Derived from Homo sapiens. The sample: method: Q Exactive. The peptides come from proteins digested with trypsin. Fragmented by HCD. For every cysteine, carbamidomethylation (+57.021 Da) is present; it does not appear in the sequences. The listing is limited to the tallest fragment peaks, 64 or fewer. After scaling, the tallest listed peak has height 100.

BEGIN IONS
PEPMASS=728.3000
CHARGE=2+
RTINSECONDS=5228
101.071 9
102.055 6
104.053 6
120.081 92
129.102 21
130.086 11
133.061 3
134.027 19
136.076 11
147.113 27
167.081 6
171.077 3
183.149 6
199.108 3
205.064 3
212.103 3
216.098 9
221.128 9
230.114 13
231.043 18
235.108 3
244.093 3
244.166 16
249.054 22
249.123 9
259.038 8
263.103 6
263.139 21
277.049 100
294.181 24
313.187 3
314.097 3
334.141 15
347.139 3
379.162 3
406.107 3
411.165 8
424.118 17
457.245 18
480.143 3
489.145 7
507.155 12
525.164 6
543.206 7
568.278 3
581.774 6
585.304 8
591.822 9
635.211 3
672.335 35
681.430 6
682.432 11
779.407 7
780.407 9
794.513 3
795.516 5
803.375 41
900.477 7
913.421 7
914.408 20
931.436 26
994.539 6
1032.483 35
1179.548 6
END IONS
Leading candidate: CDFTQMSQYFK picked at isotope +1, probability 90%
From protein: DNA topoisomerase 1 (TOP1, P11387)
Position in protein: 300-310
Order taken from the database: C1-D2
Assignments:
Imm-F: 120.081
y6: 803.375
y8: 1032.483
y5: 672.335
y1: 147.113
y7: 931.436
y2: 294.181
y1-H2O: 129.102
y7-NH3: 914.408
y3: 457.245
TQ internal: 230.114
y1-NH3: 130.086
Imm-Y: 136.076
Imm-Q: 101.071
FT-CO internal: 221.128
FT internal: 249.123
SQ internal: 216.098
y4: 585.304
y7-H2O: 913.421
DF internal: 263.103
y9: 1179.548
Imm-M: 104.053
SQY internal: 379.162
b5-NH3: 635.211
TQ-H2O internal: 212.103
y4-NH3: 568.278
DF-CO internal: 235.108
QMS internal: 347.139